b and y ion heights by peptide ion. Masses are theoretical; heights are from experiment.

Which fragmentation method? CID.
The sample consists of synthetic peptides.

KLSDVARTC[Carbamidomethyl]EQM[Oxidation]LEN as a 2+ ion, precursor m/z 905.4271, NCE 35
[
375.187 2.7 "y3",
436.253 1.3 "b8²⁺",
444.245 12.0 "b4",
516.269 2.7 "b9²⁺",
522.223 2.7 "y4",
543.314 2.7 "b5",
580.790 2.7 "b10²⁺",
614.351 6.7 "b6",
644.819 8.0 "b11²⁺",
650.281 4.0 "y5",
683.808 4.0 "y11²⁺",
718.337 12.0 "b12²⁺",
741.322 5.3 "y12²⁺",
770.452 8.0 "b7",
774.879 34.7 "b13²⁺",
779.324 4.0 "y6",
784.838 6.7 "y13²⁺",
839.400 100.0 "b14²⁺",
841.380 26.7 "y14²⁺",
871.500 17.3 "b8",
1031.530 2.7 "b9",
1040.402 2.7 "y8",
1160.573 9.3 "b10",
1196.503 4.0 "y9",
1267.541 4.0 "y10",
1288.631 8.0 "b11",
1366.609 12.0 "y11",
1435.667 2.7 "b12",
1481.636 2.7 "y12",
1548.751 2.7 "b13",
1568.668 2.7 "y13",
1681.752 1.3 "y14"
]

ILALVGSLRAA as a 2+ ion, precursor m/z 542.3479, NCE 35
[
161.092 2.4 "y2",
227.175 13.3 "b2",
298.213 19.3 "b3",
317.193 31.3 "y3",
411.297 22.9 "b4",
429.264 9.6 "y9²⁺",
430.277 8.4 "y4",
462.305 61.4 "b9²⁺",
485.806 14.5 "y10²⁺",
497.824 44.6 "b10²⁺",
510.365 65.0 "b5",
517.309 20.5 "y5",
567.386 9.6 "b6",
574.331 100.0 "y6",
654.419 3.6 "b7",
673.399 44.6 "y7",
767.503 6.0 "b8",
786.483 14.5 "y8",
857.520 28.9 "y9",
923.604 18.1 "b9"
]

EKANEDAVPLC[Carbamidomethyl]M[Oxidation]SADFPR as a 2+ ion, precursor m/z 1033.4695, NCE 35
[
419.240 11.0 "y3",
534.267 1.0 "y4",
572.267 1.0 "b5",
687.294 6.0 "b6",
687.805 1.0 "b12²⁺",
692.336 3.0 "y6",
758.332 2.0 "b7",
812.361 1.0 "y14²⁺",
839.372 22.0 "y7",
857.400 21.0 "b8",
968.948 7.0 "y17²⁺",
999.402 4.0 "y8",
1067.537 1.0 "b10",
1112.486 1.0 "y9",
1209.539 100.0 "y10",
1308.608 8.0 "y11",
1379.645 11.0 "y12",
1494.672 4.0 "y13",
1623.714 1.0 "y14",
1647.699 8.0 "b15",
1794.767 1.0 "b16"
]

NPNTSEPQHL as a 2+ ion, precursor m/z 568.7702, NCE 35
[
212.103 18.2 "b2",
269.161 3.0 "y2",
326.146 6.1 "b3",
397.219 6.1 "y3",
406.201 3.0 "y7²⁺",
427.194 12.1 "b4",
463.222 15.1 "y8²⁺",
494.272 84.9 "y4",
503.223 42.4 "b9²⁺",
511.749 100.0 "y9²⁺",
623.315 15.1 "y5",
643.268 15.1 "b6",
710.347 27.3 "y6",
811.394 18.2 "y7",
868.380 6.1 "b8"
]

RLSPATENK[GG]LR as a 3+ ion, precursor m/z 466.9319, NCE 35
[
175.119 22.0 "y1",
227.642 9.0 "b4²⁺",
263.161 3.0 "b5²⁺",
265.674 5.0 "y3²⁺",
270.192 7.0 "b2",
288.203 92.0 "y2",
313.685 17.0 "b6²⁺",
322.696 25.0 "y4²⁺",
357.224 49.0 "b3",
378.206 26.0 "b7²⁺",
387.217 7.0 "y5²⁺",
435.227 3.0 "b8²⁺",
437.741 34.0 "y6²⁺",
454.277 5.0 "b4",
473.259 1.0 "y7²⁺",
521.786 4.0 "y8²⁺",
525.314 88.0 "b5",
530.341 40.0 "y3",
556.296 33.0 "b9²⁺",
565.302 1.0 "y9²⁺",
612.838 17.0 "b10²⁺",
621.844 1.0 "y10²⁺",
626.362 42.0 "b6",
644.384 100.0 "y4",
755.405 33.0 "b7",
773.426 22.0 "y5",
869.448 8.0 "b8",
874.474 8.0 "y6"
]

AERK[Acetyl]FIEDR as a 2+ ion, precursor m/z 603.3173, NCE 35
[
175.119 14.0 "y1",
201.087 2.0 "b2",
290.146 55.0 "y2",
340.174 2.0 "y5²⁺",
357.188 7.0 "b3",
419.188 7.0 "y3",
503.277 53.0 "y7²⁺",
516.261 2.0 "b8²⁺",
527.294 4.0 "b4",
532.273 11.0 "y4",
567.799 3.0 "y8²⁺",
674.362 7.0 "b5",
679.341 15.0 "y5",
787.446 17.0 "b6",
849.446 17.0 "y6",
916.489 100.0 "b7",
1031.516 76.0 "b8"
]

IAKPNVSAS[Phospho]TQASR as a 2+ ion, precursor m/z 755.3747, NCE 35
[
262.151 2.0 "y2",
313.223 12.0 "b3",
333.188 4.0 "y3",
410.276 2.0 "b4",
461.247 6.0 "y4",
524.319 4.0 "b5",
525.255 2.0 "b10²⁺",
550.740 11.0 "y10²⁺",
562.294 15.0 "y5",
599.267 10.0 "y11²⁺",
623.388 33.0 "b6",
624.803 7.0 "b12²⁺",
663.314 39.0 "y12²⁺",
668.319 1.0 "b13²⁺",
698.833 13.0 "y13²⁺",
710.420 7.0 "b7",
729.293 6.0 "y6",
781.457 6.0 "b8",
800.330 3.0 "y7",
887.362 30.0 "y8",
986.430 7.0 "y9",
1049.503 1.0 "b10",
1100.473 36.0 "y10",
1177.561 2.0 "b11",
1197.526 100.0 "y11",
1248.598 4.0 "b12",
1325.621 1.0 "y12",
1335.630 2.0 "b13"
]

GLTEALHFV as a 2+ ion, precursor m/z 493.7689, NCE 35
[
171.113 12.5 "b2",
265.155 25.0 "y2",
272.160 12.5 "b3",
401.203 12.5 "b4",
402.214 62.5 "y3",
408.716 100.0 "y7²⁺",
435.229 6.2 "b8²⁺",
472.240 25.0 "b5",
515.298 43.8 "y4",
585.324 37.5 "b6",
586.335 43.8 "y5",
715.377 25.0 "y6",
722.383 31.2 "b7",
816.425 50.0 "y7",
869.452 18.8 "b8"
]

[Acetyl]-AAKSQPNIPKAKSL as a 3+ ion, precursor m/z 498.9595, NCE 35
[
185.092 2.0 "b2",
200.613 6.0 "b4²⁺",
219.134 8.0 "y2",
313.187 12.0 "b3",
322.211 30.0 "y6²⁺",
370.190 19.0 "b7²⁺",
378.753 2.0 "y7²⁺",
400.219 4.0 "b4",
418.266 9.0 "y4",
426.732 16.0 "b8²⁺",
475.259 5.0 "b9²⁺",
484.300 27.0 "y9²⁺",
528.278 28.0 "b5",
539.306 5.0 "b10²⁺",
546.361 5.0 "y5",
548.330 2.0 "y10²⁺",
574.825 4.0 "b11²⁺",
591.846 30.0 "y11²⁺",
625.330 11.0 "b6",
638.872 59.0 "b12²⁺",
643.414 100.0 "y6",
655.893 11.0 "y12²⁺",
682.388 10.0 "b13²⁺",
691.412 30.0 "y13²⁺",
739.373 37.0 "b7",
756.498 5.0 "y7",
852.457 12.0 "b8",
967.594 4.0 "y9"
]

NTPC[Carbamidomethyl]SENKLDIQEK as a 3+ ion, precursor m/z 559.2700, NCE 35
[
276.155 7.0 "y2",
316.666 1.0 "y5²⁺",
373.208 4.0 "y6²⁺",
404.214 9.0 "y3",
437.256 1.0 "y7²⁺",
466.201 31.0 "b8²⁺",
473.181 4.0 "b4",
494.277 23.0 "y8²⁺",
517.298 30.0 "y4",
522.743 13.0 "b9²⁺",
580.256 12.0 "b10²⁺",
602.314 2.0 "y10²⁺",
632.325 100.0 "y5",
636.798 5.0 "b11²⁺",
682.330 5.0 "y11²⁺",
689.256 13.0 "b6",
700.827 4.0 "b12²⁺",
730.856 11.0 "y12²⁺",
745.409 50.0 "y6",
765.349 5.0 "b13²⁺",
781.380 12.0 "y13²⁺",
803.299 6.0 "b7",
873.504 1.0 "y7",
931.394 4.0 "b8",
987.547 1.0 "y8"
]

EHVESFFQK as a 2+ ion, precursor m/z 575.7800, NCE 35
[
267.109 23.5 "b2",
366.177 23.5 "b3",
422.240 11.8 "y3",
495.220 5.9 "b4",
511.259 29.4 "y8²⁺",
569.308 11.8 "y4",
656.340 52.9 "y5",
785.383 88.2 "y6",
884.451 100.0 "y7",
1004.447 5.9 "b8"
]